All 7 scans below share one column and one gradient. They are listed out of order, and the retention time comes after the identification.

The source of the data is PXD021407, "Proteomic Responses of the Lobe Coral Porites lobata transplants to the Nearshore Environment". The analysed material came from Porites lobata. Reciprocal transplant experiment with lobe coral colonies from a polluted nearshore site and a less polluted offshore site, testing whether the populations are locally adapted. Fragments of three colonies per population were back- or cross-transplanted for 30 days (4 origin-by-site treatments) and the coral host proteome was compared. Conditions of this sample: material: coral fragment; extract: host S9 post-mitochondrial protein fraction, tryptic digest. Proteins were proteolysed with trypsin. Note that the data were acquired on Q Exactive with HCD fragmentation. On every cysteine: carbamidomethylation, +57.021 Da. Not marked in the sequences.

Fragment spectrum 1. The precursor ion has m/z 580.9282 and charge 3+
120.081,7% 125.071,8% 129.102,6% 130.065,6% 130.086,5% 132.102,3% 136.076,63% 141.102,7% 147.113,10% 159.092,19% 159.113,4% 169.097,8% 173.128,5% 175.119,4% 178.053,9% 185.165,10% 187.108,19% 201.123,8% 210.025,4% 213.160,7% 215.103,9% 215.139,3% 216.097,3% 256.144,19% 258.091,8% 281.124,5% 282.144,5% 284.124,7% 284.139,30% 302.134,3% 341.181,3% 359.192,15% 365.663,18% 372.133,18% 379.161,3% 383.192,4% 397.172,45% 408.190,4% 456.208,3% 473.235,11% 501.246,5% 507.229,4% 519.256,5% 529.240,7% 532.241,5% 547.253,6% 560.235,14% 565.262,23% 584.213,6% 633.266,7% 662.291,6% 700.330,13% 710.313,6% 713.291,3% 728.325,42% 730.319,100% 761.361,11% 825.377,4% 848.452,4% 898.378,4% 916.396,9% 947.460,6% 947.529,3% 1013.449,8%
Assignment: PAPPSDYPWPCNPDK (prob. 0.99)
Labelled peaks: 147.11 = y1+; 359.19 = y3+; 473.24 = y4+; 633.27 = y5+; 730.32 = y6+; 365.66 = y6++; 916.40 = y7+; 1013.45 = y8+; 507.23 = y8++; 169.10 = b2+; 565.26 = b6+; 728.33 = b7+; 825.38 = b8+; 129.10 = y1-H2O+; 130.09 = y1-NH3+; 341.18 = y3-H2O+; 456.21 = y4-NH3+; 713.29 = y6-NH3+; 547.25 = b6-H2O+; 710.31 = b7-H2O+; 141.10 = a2+; 700.33 = a7+; 256.14 = internal PW-CO; 258.09 = internal PC; 282.14 = internal PPS; 284.14 = internal PW; 372.13 = internal PCN; 397.17 = internal PPSD; 560.24 = internal PPSDY; 584.21 = internal PCNPD; 136.08 = Y immonium; 159.09 = W immonium
tR = 53.1 min

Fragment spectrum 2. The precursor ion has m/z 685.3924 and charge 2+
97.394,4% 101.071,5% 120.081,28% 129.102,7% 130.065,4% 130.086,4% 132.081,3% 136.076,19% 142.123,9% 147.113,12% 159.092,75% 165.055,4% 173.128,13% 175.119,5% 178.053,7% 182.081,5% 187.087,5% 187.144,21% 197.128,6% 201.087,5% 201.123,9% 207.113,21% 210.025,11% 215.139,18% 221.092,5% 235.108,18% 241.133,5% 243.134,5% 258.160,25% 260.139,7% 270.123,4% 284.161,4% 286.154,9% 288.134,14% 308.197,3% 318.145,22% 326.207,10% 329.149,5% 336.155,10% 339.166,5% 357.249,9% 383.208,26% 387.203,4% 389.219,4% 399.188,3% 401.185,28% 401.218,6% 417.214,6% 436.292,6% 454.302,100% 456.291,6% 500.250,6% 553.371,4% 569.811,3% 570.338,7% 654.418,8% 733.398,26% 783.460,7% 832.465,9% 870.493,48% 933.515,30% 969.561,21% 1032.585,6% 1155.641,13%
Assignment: ITWVSETVPPLK (prob. 0.99)
Labelled peaks: 147.11 = y1+; 357.25 = y3+; 454.30 = y4+; 553.37 = y5+; 654.42 = y6+; 783.46 = y7+; 870.49 = y8+; 969.56 = y9+; 1155.64 = y10+; 215.14 = b2+; 401.22 = b3+; 129.10 = y1-H2O+; 130.09 = y1-NH3+; 436.29 = y4-H2O+; 569.81 = y10-NH3++; 197.13 = b2-H2O+; 383.21 = b3-H2O+; 187.14 = a2+; 173.13 = internal TV-CO; 201.12 = internal TV; 258.16 = internal WV-CO; 260.14 = internal TW-CO; 270.12 = internal TW-H2O; 286.15 = internal WV; 288.13 = internal TW; 308.20 = internal PPL; 387.20 = internal TWV; 159.09 = W immonium
tR = 64.0 min

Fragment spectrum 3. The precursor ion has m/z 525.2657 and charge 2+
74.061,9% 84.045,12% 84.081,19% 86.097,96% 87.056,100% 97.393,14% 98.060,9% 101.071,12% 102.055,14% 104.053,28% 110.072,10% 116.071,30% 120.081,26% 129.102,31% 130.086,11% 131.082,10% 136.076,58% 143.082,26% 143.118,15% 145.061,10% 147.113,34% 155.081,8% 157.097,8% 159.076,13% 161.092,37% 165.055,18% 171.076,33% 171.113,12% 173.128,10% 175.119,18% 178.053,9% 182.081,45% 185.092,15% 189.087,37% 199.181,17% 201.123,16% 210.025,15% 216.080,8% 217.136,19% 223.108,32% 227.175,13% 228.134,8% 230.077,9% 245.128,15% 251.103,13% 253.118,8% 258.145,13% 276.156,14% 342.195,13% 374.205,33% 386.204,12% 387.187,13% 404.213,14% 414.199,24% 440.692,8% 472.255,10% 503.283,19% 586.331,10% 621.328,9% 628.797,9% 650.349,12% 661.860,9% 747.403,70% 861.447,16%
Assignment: STNPFVQEK (prob. 0.99)
Labelled peaks: 147.11 = y1+; 276.16 = y2+; 404.21 = y3+; 503.28 = y4+; 650.35 = y5+; 747.40 = y6+; 374.21 = y6++; 861.45 = y7+; 189.09 = b2+; 129.10 = y1-H2O+; 130.09 = y1-NH3+; 258.15 = y2-H2O+; 386.20 = y3-H2O+; 387.19 = y3-NH3+; 171.08 = b2-H2O+; 161.09 = a2+; 472.26 = internal PFVQ; 74.06 = T immonium; 84.05 = E-H2O immonium; 84.08 = K-NH3 immonium; 87.06 = N immonium; 101.07 = Q immonium; 102.06 = E immonium; 120.08 = F immonium
tR = 36.1 min

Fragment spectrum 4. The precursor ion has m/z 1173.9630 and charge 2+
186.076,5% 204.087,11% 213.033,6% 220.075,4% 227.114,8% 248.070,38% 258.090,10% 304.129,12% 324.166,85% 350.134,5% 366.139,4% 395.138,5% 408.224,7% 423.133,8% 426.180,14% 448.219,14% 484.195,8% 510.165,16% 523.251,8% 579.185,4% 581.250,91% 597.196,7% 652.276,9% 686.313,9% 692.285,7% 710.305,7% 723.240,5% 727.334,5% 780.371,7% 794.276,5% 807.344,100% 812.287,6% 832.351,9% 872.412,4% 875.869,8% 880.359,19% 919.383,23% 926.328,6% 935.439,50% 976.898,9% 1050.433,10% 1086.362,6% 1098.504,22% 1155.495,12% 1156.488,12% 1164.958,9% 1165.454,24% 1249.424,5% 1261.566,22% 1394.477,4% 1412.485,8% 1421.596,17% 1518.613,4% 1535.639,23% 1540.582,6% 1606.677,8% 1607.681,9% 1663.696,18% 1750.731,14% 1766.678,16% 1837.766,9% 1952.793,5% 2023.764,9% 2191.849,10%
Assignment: SCFDSSGANCYYKPEPCPAH (prob. 0.99)
Labelled peaks: 227.11 = y2+; 324.17 = y3+; 484.20 = y4+; 581.25 = y5+; 807.34 = y7+; 935.44 = y8+; 1098.50 = y9+; 1261.57 = y10+; 1421.60 = y11+; 1535.64 = y12+; 1606.68 = y13+; 1663.70 = y14+; 832.35 = y14++; 1750.73 = y15+; 875.87 = y15++; 1837.77 = y16+; 919.38 = y16++; 1952.79 = y17+; 976.90 = y17++; 1050.43 = y18++; 248.07 = b2+; 395.14 = b3+; 510.17 = b4+; 597.20 = b5+; 812.29 = b8+; 926.33 = b9+; 1086.36 = b10+; 1249.42 = b11+; 1412.49 = b12+; 1540.58 = b13+; 1766.68 = b15+; 2023.76 = b17+; 2191.85 = b19+; 692.29 = y6-H2O+; 1518.61 = y12-NH3+; 579.19 = b5-H2O+; 723.24 = b7-H2O+; 794.28 = b8-H2O+; 1394.48 = b12-H2O+; 220.08 = a2+; 1164.96 = p-H2O++; 1165.45 = p-NH3++; 258.09 = internal PC; 350.13 = internal FDS; 423.13 = internal CFD; 426.18 = internal PCPA; 652.28 = internal PEPCPA; 1607.68 = y13+ isotope
tR = 42.4 min

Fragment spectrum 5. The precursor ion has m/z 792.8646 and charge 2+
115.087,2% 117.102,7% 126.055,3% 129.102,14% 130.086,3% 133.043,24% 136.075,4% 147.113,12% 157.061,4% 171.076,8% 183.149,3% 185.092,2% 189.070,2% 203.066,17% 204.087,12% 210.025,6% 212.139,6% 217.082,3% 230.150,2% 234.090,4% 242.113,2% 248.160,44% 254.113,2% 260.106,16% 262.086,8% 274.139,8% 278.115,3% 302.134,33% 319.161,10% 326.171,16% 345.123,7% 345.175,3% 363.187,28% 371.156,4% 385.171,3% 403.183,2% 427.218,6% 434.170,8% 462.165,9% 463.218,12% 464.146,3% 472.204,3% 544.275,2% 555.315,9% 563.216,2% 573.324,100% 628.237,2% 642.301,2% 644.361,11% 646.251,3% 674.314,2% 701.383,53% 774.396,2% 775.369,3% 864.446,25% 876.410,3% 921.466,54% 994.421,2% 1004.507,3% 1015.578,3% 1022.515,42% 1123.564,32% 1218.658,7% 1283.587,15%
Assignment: SDVCTTGYGAPIDTK (prob. 0.99)
Labelled peaks: 147.11 = y1+; 248.16 = y2+; 363.19 = y3+; 573.32 = y5+; 644.36 = y6+; 701.38 = y7+; 864.45 = y8+; 921.47 = y9+; 1022.52 = y10+; 1123.56 = y11+; 1283.59 = y12+; 642.30 = y12++; 203.07 = b2+; 302.13 = b3+; 462.17 = b4+; 563.22 = b5+; 129.10 = y1-H2O+; 130.09 = y1-NH3+; 230.15 = y2-H2O+; 345.18 = y3-H2O+; 555.32 = y5-H2O+; 1004.51 = y10-H2O+; 646.25 = b6-H2O+; 274.14 = a3+; 434.17 = a4+; 217.08 = internal DT; 234.09 = internal CT-CO; 260.11 = internal VC; 262.09 = internal CT; 278.12 = internal GYG; 326.17 = internal PID; 427.22 = internal PIDT; 133.04 = C(cam) immonium; 136.08 = Y immonium
tR = 40.5 min

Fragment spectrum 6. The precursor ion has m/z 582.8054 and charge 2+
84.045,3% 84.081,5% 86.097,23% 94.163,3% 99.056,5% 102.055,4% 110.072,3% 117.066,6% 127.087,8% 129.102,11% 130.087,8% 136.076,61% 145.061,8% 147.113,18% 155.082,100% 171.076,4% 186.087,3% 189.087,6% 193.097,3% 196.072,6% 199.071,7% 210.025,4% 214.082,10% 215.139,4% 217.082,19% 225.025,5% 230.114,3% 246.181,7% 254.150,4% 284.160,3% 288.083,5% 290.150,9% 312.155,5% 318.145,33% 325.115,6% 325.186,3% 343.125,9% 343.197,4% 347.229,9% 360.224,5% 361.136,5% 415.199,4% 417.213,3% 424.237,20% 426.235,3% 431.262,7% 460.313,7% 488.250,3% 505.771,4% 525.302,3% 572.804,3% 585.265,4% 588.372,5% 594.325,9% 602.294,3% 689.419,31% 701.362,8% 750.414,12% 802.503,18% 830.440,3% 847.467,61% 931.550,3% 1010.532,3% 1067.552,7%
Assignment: PGYPGVYANVK (prob. 0.99)
Labelled peaks: 147.11 = y1+; 246.18 = y2+; 360.22 = y3+; 431.26 = y4+; 594.33 = y5+; 750.41 = y7+; 847.47 = y8+; 424.24 = y8++; 1010.53 = y9+; 505.77 = y9++; 1067.55 = y10+; 155.08 = b2+; 318.15 = b3+; 415.20 = b4+; 129.10 = y1-H2O+; 130.09 = y1-NH3+; 343.20 = y3-NH3+; 830.44 = y8-NH3+; 127.09 = a2+; 290.15 = a3+; 186.09 = internal AN; 254.15 = internal PGV; 417.21 = internal YPGV; 488.25 = internal PGVYA; 602.29 = internal PGVYAN; 84.08 = K-NH3 immonium; 136.08 = Y immonium
tR = 43.1 min

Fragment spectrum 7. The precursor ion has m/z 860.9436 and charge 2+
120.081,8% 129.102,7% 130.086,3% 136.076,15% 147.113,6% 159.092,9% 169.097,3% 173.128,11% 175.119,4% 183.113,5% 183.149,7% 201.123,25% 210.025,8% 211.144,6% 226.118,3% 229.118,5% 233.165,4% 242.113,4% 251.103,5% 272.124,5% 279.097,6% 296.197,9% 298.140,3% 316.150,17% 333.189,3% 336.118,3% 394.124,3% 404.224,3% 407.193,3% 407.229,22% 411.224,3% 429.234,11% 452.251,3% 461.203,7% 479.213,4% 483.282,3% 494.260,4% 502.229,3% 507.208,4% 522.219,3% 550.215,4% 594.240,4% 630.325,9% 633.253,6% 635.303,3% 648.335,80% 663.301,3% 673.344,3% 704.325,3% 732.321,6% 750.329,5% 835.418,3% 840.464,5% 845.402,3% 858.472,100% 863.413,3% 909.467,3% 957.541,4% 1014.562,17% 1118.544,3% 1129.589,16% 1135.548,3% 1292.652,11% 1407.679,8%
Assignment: LSLDYDGVPLPGSPYK (prob. 0.99)
Labelled peaks: 147.11 = y1+; 407.23 = y3+; 494.26 = y4+; 648.34 = y6+; 858.47 = y8+; 957.54 = y9+; 1014.56 = y10+; 1129.59 = y11+; 1292.65 = y12+; 1407.68 = y13+; 201.12 = b2+; 429.23 = b4+; 863.41 = b8+; 129.10 = y1-H2O+; 130.09 = y1-NH3+; 630.33 = y6-H2O+; 840.46 = y8-H2O+; 183.11 = b2-H2O+; 296.20 = b3-H2O+; 411.22 = b4-H2O+; 845.40 = b8-H2O+; 173.13 = a2+; 835.42 = a8+; 183.15 = internal PL-CO; 211.14 = internal PL; 229.12 = internal LD; 242.11 = internal PGS; 251.10 = internal DY-CO; 272.12 = internal DGV; 279.10 = internal DY; 298.14 = internal SLD-H2O; 316.15 = internal SLD; 336.12 = internal YDG; 394.12 = internal DYD; 452.25 = internal PLPGS; 479.21 = internal SLDY; 502.23 = internal PGSPY; 507.21 = internal LDYD; 136.08 = Y immonium
tR = 69.0 min